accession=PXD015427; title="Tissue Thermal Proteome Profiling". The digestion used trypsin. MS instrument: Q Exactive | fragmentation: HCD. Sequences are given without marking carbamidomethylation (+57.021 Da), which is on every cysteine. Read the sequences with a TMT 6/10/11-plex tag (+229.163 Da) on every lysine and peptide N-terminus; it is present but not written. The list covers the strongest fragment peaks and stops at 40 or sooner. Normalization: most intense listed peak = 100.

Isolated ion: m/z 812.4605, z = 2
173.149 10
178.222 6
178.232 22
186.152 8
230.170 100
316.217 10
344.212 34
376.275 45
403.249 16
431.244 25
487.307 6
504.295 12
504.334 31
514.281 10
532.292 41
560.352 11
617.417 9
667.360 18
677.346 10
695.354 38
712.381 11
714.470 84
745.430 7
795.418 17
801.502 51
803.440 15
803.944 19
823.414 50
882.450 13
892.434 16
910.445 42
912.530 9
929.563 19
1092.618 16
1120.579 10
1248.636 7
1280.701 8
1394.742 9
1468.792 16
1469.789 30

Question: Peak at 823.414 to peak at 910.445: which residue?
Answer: Measured gap 87.031 versus residue mass 87.032: a match to serine (S).

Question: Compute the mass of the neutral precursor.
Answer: With 1.00728 as the proton mass, (m/z − 1.00728) × 2 = 1622.906 Da.

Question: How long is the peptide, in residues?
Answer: 10 amino acid residues.

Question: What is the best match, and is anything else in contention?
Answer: NSTYQSPLQK
How sure: 0.99
Runners-up: n/a

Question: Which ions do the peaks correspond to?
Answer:
m/z 376.275: y1
m/z 504.334: y2
m/z 617.417: y3
m/z 714.470: y4
m/z 801.502: y5
m/z 929.563: y6
m/z 1092.618: y7
m/z 1280.701: y9
m/z 344.212: b1
m/z 431.244: b2
m/z 532.292: b3
m/z 695.354: b4
m/z 823.414: b5
m/z 910.445: b6
m/z 1120.579: b8
m/z 1248.636: b9
m/z 487.307: y2-NH3
m/z 912.530: y6-NH3
m/z 514.281: b3-H2O
m/z 677.346: b4-H2O
m/z 892.434: b6-H2O
m/z 316.217: a1
m/z 403.249: a2
m/z 504.295: a3
m/z 667.360: a4
m/z 795.418: a5
m/z 882.450: a6
m/z 803.944: precursor-NH3 2+
m/z 230.170: tag ion

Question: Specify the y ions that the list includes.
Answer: y1, y2, y3, y4, y5, y6, y7 and y9.

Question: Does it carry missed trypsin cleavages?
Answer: It has none.

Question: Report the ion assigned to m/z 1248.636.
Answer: That peak, m/z 1248.636, is b9: the first 9 residues (NSTYQSPLQ), charge 1+.